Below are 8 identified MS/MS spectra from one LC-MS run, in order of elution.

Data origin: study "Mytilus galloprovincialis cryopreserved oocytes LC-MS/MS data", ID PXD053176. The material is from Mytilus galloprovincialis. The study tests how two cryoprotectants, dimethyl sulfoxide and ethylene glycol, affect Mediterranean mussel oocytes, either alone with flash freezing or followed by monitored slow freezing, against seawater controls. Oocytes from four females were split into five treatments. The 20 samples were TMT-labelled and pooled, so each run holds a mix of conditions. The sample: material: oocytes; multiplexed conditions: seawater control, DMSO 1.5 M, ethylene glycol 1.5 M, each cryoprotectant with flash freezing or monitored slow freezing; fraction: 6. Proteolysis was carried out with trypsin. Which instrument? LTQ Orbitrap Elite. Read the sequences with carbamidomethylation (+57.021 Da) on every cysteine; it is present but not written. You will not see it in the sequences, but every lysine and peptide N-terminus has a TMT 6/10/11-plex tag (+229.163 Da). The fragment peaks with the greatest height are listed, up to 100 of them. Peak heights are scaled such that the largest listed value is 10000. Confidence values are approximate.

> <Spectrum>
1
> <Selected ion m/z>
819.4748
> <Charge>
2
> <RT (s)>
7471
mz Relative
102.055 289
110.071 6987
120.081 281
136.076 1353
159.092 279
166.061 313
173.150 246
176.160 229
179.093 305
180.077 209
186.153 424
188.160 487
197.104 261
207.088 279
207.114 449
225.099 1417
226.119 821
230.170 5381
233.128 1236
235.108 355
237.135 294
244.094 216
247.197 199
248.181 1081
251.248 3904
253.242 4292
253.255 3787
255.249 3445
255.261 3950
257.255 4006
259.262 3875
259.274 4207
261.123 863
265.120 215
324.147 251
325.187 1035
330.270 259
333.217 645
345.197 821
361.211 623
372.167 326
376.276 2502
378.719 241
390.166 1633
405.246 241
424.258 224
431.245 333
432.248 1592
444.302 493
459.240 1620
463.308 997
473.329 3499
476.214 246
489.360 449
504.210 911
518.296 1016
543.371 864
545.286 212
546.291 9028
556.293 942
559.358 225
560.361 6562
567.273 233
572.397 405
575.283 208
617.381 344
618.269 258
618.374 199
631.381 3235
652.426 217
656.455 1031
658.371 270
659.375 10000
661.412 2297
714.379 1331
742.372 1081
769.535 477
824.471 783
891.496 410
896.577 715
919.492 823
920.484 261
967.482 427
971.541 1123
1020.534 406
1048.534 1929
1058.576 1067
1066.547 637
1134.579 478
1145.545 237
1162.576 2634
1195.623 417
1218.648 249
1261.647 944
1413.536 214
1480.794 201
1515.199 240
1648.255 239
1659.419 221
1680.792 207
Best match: DNPWPQVVPK
Confidence: 90%
What each peak is:
mz,ion
376.276,y1
473.329,y2
572.397,y3
896.577,y6
345.197,b1
459.240,b2
556.293,b3
742.372,b4
967.482,b6
1066.547,b7
1048.534,b7-H2O
431.245,a2
714.379,a4
159.092,imm(W)
230.170,tag ion

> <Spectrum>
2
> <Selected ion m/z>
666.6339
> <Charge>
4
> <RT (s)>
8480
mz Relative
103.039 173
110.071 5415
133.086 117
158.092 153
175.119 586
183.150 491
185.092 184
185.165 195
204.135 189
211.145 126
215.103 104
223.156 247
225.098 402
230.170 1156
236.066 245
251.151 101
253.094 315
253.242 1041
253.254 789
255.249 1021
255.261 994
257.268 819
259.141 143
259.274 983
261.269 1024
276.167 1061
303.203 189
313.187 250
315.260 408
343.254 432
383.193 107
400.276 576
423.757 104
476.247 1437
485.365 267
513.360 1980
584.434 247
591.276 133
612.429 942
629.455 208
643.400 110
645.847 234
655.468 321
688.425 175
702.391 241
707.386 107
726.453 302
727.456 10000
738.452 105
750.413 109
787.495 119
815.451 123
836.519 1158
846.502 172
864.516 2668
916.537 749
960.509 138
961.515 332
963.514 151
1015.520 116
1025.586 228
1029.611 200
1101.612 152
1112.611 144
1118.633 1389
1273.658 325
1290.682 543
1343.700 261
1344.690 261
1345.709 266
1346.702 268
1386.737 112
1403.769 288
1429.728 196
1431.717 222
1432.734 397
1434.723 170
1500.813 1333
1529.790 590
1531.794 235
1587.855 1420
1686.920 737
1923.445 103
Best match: IGLVDHIVSPLGDGLKDAETR
Confidence: 99%
What each peak is:
mz,ion
175.119,y1
276.167,y2
476.247,y4
591.276,y5
1118.633,y8
1290.682,y10
645.847,y10^2
1403.769,y11
702.391,y11^2
1500.813,y12
1587.855,y13
1686.920,y14
343.254,b1
400.276,b2
513.360,b3
612.429,b4
727.456,b5
864.516,b6
158.092,y1-NH3
259.141,y2-NH3
1101.612,y8-NH3
1273.658,y10-NH3
1386.737,y11-NH3
846.502,b6-H2O
423.757,b6-H2O^2
315.260,a1
485.365,a3
584.434,a4
836.519,a6
183.150,internal PL-CO
185.092,internal SP
211.145,internal PL
215.103,internal VD
223.156,internal HI-CO
225.098,internal DH-CO
251.151,internal HI
253.094,internal DH
383.193,internal PLGD
643.400,internal DGLK
110.071,imm(H)
230.170,tag ion

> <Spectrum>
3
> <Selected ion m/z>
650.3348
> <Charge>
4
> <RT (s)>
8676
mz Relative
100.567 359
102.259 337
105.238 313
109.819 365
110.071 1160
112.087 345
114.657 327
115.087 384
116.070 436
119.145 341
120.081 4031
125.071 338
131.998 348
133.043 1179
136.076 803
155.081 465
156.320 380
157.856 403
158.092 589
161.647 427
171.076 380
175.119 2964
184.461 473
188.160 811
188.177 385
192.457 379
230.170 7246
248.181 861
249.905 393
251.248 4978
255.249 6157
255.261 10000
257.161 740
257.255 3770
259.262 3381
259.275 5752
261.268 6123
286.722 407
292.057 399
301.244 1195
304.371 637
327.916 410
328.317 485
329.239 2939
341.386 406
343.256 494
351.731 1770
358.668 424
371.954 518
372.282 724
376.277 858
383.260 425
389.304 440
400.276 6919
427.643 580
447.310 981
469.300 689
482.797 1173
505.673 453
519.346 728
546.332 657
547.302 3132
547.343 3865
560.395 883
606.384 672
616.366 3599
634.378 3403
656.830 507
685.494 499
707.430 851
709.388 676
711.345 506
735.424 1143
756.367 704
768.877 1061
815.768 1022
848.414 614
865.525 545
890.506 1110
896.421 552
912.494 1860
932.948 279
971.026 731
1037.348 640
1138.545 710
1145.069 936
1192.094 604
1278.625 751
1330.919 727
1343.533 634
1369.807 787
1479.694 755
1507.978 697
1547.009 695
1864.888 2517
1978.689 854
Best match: VAFSTPGSNVDRELSFDCLVR
Confidence: 90%
What each peak is:
mz,ion
175.119,y1
547.302,y4
896.421,y7
1138.545,y9
329.239,b1
400.276,b2
547.343,b3
634.378,b4
735.424,b5
158.092,y1-NH3
257.161,y2-NH3
616.366,b4-H2O
301.244,a1
372.282,a2
519.346,a3
606.384,a4
707.430,a5
112.087,imm(R-NH3)
120.081,imm(F)
133.043,imm(C(cam))
230.170,tag ion

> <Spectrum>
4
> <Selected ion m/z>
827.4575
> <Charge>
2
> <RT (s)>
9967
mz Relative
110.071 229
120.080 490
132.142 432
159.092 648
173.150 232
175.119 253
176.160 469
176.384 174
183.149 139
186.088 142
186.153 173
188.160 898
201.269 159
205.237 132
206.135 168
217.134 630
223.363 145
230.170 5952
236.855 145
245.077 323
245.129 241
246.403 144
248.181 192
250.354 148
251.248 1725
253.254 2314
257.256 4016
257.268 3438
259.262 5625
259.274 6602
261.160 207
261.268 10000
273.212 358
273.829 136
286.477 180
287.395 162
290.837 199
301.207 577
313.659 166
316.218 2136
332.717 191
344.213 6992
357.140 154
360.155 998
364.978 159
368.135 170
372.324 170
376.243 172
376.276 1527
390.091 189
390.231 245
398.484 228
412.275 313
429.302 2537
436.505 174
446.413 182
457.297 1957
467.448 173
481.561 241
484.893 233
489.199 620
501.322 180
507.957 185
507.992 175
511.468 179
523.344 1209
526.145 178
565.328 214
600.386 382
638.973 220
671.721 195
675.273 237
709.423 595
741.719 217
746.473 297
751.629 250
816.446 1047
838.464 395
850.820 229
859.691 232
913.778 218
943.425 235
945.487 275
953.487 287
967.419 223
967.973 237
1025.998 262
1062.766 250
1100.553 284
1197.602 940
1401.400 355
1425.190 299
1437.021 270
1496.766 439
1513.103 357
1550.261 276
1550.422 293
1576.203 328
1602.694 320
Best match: NIPFDEWFK
Confidence: 99%
What each peak is:
mz,ion
376.276,y1
523.344,y2
709.423,y3
838.464,y4
953.487,y5
1100.553,y6
1197.602,y7
344.213,b1
457.297,b2
816.446,b5
945.487,b6
316.218,a1
429.302,a2
360.155,internal PFD
489.199,internal PFDE
675.273,internal PFDEW
120.080,imm(F)
159.092,imm(W)
230.170,tag ion

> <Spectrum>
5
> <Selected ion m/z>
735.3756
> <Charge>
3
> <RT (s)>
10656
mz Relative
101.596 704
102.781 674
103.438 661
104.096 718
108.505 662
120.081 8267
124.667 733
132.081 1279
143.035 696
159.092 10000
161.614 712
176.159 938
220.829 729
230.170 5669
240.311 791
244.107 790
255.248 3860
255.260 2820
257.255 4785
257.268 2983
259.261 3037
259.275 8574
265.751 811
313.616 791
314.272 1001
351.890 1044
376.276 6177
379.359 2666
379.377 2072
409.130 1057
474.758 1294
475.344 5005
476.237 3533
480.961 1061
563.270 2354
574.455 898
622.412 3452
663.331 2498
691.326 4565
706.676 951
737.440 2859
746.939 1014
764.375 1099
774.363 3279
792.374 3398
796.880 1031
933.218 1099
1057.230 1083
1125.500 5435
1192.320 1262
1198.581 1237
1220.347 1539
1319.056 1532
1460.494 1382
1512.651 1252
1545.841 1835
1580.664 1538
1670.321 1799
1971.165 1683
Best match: MDSQTFADWGVDFVK
Confidence: 99%
What each peak is:
mz,ion
376.276,y1
475.344,y2
622.412,y3
737.440,y4
476.237,b2
563.270,b3
691.326,b4
792.374,b5
1125.500,b8
774.363,b5-H2O
663.331,a4
244.107,internal WG
120.081,imm(F)
159.092,imm(W)
230.170,tag ion

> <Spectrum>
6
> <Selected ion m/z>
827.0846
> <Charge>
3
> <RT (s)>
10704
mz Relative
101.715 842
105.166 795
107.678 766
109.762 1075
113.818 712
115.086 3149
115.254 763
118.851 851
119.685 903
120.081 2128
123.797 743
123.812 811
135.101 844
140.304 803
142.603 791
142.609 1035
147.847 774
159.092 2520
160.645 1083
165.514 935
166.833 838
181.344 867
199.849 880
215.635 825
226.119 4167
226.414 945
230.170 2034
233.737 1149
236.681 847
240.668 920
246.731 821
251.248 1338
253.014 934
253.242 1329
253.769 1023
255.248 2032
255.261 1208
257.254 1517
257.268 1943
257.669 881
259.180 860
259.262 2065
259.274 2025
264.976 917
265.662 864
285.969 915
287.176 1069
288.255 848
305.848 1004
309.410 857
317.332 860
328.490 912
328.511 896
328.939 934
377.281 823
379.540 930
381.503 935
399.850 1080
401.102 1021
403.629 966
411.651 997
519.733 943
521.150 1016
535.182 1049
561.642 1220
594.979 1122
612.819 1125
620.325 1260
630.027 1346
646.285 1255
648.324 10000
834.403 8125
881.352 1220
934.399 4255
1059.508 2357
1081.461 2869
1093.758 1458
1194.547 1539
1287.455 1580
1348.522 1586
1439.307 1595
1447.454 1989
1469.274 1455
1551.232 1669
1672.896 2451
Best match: TMGEWPQIIIFPEGTCTNR
Confidence: 90%
What each peak is:
mz,ion
934.399,y8
1081.461,y9
1194.547,y10
648.324,b4
834.403,b5
1059.508,b7
620.325,a4
120.081,imm(F)
159.092,imm(W)
230.170,tag ion

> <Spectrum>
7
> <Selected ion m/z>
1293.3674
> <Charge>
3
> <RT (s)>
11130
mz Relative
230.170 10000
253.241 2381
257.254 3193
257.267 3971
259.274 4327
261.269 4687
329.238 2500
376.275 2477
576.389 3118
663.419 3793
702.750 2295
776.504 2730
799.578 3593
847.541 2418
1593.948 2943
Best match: VIKPNFGGAWEEIGPENELEDTFALSTVK
Confidence: 90%
What each peak is:
mz,ion
376.275,y1
576.389,y3
663.419,y4
776.504,y5
847.541,y6
329.238,b1
799.578,b3
230.170,tag ion

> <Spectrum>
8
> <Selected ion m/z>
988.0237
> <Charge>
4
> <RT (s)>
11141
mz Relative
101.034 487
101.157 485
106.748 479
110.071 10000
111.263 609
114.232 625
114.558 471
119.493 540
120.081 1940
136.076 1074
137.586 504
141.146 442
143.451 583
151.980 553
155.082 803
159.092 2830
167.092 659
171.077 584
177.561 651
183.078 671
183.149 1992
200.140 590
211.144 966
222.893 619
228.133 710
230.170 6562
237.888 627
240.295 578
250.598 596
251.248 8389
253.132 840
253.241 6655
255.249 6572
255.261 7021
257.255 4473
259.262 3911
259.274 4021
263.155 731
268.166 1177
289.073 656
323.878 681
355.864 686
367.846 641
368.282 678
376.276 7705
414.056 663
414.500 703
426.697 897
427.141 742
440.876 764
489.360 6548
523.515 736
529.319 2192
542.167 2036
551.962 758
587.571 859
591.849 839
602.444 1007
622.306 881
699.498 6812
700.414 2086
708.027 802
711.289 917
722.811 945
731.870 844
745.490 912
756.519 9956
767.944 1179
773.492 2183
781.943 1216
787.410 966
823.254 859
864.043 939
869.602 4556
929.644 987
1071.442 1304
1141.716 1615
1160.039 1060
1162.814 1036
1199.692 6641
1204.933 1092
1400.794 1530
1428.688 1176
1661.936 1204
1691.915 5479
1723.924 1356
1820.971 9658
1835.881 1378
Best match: EGKPTLDSLYEEWFHCEDLGSQLGPIIK
Confidence: 90%
What each peak is:
mz,ion
376.276,y1
489.360,y2
602.444,y3
699.498,y4
756.519,y5
869.602,y6
1141.716,y9
773.492,b3
700.414,b9^2
781.943,b10^2
1691.915,b11
1820.971,b12
745.490,a3
155.082,internal GP
183.149,internal PI-CO
211.144,internal PI
268.166,internal LGP
427.141,internal HCE
542.167,internal HCED
110.071,imm(H)
120.081,imm(F)
136.076,imm(Y)
159.092,imm(W)
230.170,tag ion